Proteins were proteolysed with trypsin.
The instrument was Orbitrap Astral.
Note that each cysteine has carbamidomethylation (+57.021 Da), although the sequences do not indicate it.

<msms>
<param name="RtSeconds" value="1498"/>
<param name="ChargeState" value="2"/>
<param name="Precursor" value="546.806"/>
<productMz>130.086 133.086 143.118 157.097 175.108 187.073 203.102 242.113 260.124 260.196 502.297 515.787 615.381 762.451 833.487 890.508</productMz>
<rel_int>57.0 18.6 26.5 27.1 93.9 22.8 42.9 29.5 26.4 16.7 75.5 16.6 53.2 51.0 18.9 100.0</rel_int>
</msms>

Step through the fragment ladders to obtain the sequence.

The precursor is at m/z 546.806, its charge is 2+, and its neutral mass is 1091.597 Da.

y series (read from the C-terminus; start 19.018, water plus a proton):
y? 502.297: +483.279 = residues not identified by this step
y? 615.381: +113.084 = L/I
y? 762.451: +147.070 = F
y? 833.487: +71.036 = A
y? 890.508: +57.021 = G
The last y ion falls 202.10 short of MH+, which corresponds to a gap that fits A + M, or T + T (order open)

b-ion series, N-terminus onward, starting at 1.007 (a proton):
b2 203.102: +202.095 = a gap that fits A + M, or T + T (order open)
b3 260.124: +57.022 = G

Combined: [202.095 Da]GAFL[483.279 Da]. These steps give only the mass of each gap. I and L are not distinguished.

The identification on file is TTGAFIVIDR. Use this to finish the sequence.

TT weighs 202.095, for the gap of 202.095.
VIDR weighs 483.281, for the gap of 483.279.
Calculated mass 1091.598 Da; observed 1091.597 Da.

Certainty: high, 99%
Annotated peaks: 502.30 -> y_4; 615.38 -> y_5; 762.45 -> y_6; 833.49 -> y_7; 890.51 -> y_8; 203.10 -> b_2; 260.12 -> b_3; 242.11 -> b_3-H2O; 175.11 -> a_2